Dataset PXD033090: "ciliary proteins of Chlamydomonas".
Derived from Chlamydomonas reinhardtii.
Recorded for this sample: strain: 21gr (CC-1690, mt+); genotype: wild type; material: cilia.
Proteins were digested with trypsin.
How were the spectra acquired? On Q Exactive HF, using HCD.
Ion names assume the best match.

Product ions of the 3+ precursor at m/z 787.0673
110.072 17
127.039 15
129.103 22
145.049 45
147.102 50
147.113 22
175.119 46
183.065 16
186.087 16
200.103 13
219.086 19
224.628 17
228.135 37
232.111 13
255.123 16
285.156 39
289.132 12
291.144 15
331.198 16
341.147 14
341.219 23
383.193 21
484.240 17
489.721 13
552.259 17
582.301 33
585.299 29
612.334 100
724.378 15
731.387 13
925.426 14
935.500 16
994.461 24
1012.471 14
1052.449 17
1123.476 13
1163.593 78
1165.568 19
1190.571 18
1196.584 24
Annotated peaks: 612.334 is y6, 1163.593 is y11, 582.301 is y11^2+, 585.299 is b5, 1196.584 is b11, 994.461 is b9-H2O, 147.113 is y1, 129.103 is y1-H2O, 110.072 is immonium H, 552.259 is int. PMSVH, 331.198 is y3, 935.500 is y9, 1012.471 is b9, 341.147 is int. PNE, 925.426 is b8, 731.387 is y7-H2O, 200.103 is int. QA
Candidates, best first:
1. KEQQAPNESLAPMSVHPPSPSK	highly likely
Elemental formula: C101H163N29O34S
Calculated monoisotopic mass: 2358.1638 Da
Error: +6.9 ppm
Bond coverage: 8 of 21